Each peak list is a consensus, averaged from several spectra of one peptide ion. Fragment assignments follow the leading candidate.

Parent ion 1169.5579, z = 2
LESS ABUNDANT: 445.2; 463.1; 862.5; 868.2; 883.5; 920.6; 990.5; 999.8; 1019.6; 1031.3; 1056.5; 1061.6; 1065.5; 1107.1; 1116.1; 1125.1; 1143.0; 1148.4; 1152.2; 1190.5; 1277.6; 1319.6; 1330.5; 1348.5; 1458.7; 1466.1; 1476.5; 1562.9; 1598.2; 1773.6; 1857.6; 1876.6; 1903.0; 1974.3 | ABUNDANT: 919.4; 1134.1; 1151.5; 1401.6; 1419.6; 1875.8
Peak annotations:
* 862.5 = y9
* 919.4 = y10 +G
* 990.5 = y11 +A
* 1061.6 = y12 +A
* 1190.5 = y13 +E
* 1319.6 = y14 +E
* 1875.8 = y19
* 463.1 = b4
* 1019.6 = b9
* 1148.4 = b10 +E
* 1277.6 = b11 +E
* 1348.5 = b12 +A
* 1419.6 = b13 +A
* 1476.5 = b14 +G
* 1773.6 = b17 +PSL
* 1903.0 = b18 +E
* 445.2 = b4-H2O
* 1330.5 = b12-H2O
* 1401.6 = b13-H2O
* 1458.7 = b14-H2O
* 920.6 = y10 iso1
Candidates, best first:
1. LYSVPPNTFEEAAGPSLEASSTA, highly likely, 90%
PTMs: none
Formula: C103H156N24O38
Calculated mass: 2337.1012 Da
Cleavages seen: 9 of 22
Taxon: Schizosaccharomyces pombe
Order taken from the database: L1-V4, P5-F9, P15-L17, A19-A23

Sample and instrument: organism=Schizosaccharomyces pombe. Fragment ions were generated by CID. Fragment m/z values are accurate only to about 0.5.